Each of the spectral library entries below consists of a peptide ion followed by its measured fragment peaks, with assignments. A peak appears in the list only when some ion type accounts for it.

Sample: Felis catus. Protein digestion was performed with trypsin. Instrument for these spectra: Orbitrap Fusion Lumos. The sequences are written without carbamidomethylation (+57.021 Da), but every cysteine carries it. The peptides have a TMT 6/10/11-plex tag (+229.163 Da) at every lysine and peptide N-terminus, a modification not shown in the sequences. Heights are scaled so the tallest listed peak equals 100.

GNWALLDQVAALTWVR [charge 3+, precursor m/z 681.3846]
101.07 4 imm. Q
157.13 1 AL-CO internal
159.09 5 imm. W
171.11 2 VA internal
175.12 12 y_1+
185.13 1 AL internal
199.18 4 LL-CO internal
200.14 3 QV-CO internal
215.14 1 LT internal
216.10 1 DQ-CO internal
227.17 4 LL internal
228.13 1 QV internal
229.12 8 LD internal
230.17 2 cleaved tag
242.15 1 VAA internal
244.09 10 DQ internal
257.16 3 y_2-NH3+
260.14 1 TW-CO internal
274.19 4 y_2+
286.16 1 WV internal
288.13 2 TW internal
342.20 4 LLD internal
343.16 2 DQV internal
357.18 6 LDQ internal
357.21 2 AALT internal
373.24 2 a_2+
401.23 7 b_2+
443.24 3 y_3-NH3+
460.27 10 y_3+
470.26 3 LLDQ internal
513.30 1 y_9-H2O++
544.29 2 y_4-NH3+
559.32 8 a_3+
561.31 18 y_4+
587.31 25 b_3+
630.36 8 a_4+
658.35 89 b_4+
674.40 16 y_5+
743.44 7 a_5+
745.43 34 y_6+
754.41 2 b_5-NH3+
771.43 100 b_5+
798.46 3 y_7-H2O+
816.47 89 y_7+
884.52 20 b_6+
915.54 25 y_8+
999.55 27 b_7+
1026.57 8 y_9-NH3+
1043.60 11 y_9+
1127.60 15 b_8+
1141.60 3 y_10-NH3+
1158.62 13 y_10+
1271.71 4 y_11+
Conf.: 0.99